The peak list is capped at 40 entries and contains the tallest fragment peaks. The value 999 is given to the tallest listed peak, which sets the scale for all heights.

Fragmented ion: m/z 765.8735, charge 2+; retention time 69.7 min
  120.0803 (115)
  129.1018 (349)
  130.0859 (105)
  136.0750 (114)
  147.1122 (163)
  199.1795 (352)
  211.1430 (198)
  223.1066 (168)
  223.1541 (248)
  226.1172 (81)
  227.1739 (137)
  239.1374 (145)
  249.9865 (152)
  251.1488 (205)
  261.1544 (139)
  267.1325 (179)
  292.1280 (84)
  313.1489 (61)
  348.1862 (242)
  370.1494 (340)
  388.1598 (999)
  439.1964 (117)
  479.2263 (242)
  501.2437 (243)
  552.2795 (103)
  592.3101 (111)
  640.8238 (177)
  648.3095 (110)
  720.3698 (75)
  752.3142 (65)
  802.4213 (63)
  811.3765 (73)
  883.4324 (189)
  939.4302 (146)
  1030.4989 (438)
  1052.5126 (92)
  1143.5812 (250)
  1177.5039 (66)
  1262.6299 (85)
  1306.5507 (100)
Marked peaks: 147.1122 is y1 | 261.1544 is y2 | 348.1862 is y3 | 479.2263 is y4 | 592.3101 is y5 | 720.3698 is y6 | 883.4324 is y7 | 1030.4989 is y8 | 1143.5812 is y9 | 640.8238 is y10^2 | 388.1598 is b3 | 501.2437 is b4 | 648.3095 is b5 | 811.3765 is b6 | 939.4302 is b7 | 1052.5126 is b8 | 129.1018 is y1-H2O | 130.0859 is y1-NH3 | 1262.6299 is y10-H2O | 370.1494 is b3-H2O | 223.1066 is a2 | 223.1541 is int. HI-CO | 251.1488 is int. HI | 292.1280 is int. YQ | 439.1964 is int. FYQ | 552.2795 is int. IFYQ | 120.0803 is immonium F | 136.0750 is immonium Y
Assignment: SYHIFYQIMSNK (0.99)
Modified residues: none
Formula: C71H103N17O19S
Calculated monoisotopic mass: 1529.7337 Da
Intensity explained: 78%
Backbone bonds with an ion: 10 of 11

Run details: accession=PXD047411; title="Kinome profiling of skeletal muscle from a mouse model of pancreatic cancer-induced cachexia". Species: Mus musculus. Sample details: strain: C57BL/6J; material: quadriceps muscle; extract: multiplexed kinase inhibitor bead enrichment. Protein digestion was performed with trypsin. Which instrument and fragmentation? Q Exactive HF and HCD.